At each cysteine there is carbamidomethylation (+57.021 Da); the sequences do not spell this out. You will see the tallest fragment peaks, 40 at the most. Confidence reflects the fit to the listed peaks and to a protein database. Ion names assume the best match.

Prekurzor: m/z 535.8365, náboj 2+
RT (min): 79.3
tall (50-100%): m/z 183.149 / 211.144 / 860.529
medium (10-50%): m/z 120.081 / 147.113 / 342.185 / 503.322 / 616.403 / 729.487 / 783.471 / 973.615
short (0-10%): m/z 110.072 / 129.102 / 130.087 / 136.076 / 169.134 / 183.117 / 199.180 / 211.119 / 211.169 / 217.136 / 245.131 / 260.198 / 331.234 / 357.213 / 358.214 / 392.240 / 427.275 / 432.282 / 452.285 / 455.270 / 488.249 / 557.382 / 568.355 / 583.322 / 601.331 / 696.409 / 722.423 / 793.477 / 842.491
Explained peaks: {"147.113": "y1", "260.198": "y2", "331.234": "y3", "432.282": "y4", "503.322": "y5", "616.403": "y6", "729.487": "y7", "860.529": "y8", "973.615": "y9", "211.144": "b2", "342.185": "b3", "455.270": "b4", "568.355": "b5", "129.102": "y1-H2O", "130.087": "y1-NH3", "722.423": "b7-H2O", "183.149": "a2", "427.275": "a4", "217.136": "internal-LM-CO", "245.131": "internal-LM", "357.213": "internal-LATA", "358.214": "internal-LML"}
Shortlist: {"PLMLLATALK": "confident, 99%"}
Modified residues: none; Theoretical neutral mass: 1069.6569 Da; Mass error: +1.4 ppm; Bonds covered: 9 of 9; From protein: Protein phosphatase 1 regulatory subunit 37 (Ppp1r37, Q8BKR5); Protein positions: 241-250; Observed mass: 1069.658 Da; Order not shown by the fragments: none

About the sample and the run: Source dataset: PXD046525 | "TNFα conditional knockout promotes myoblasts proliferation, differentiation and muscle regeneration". Organism(s): Mus musculus. Sample details: material: primary myoblasts; genotype: floxed control (Tnf flox); time: 2 days differentiation; extract: cytoplasmic protein fraction. The enzyme used for digestion was trypsin. Instrument: Orbitrap Exploris 480 (fragmentation by HCD).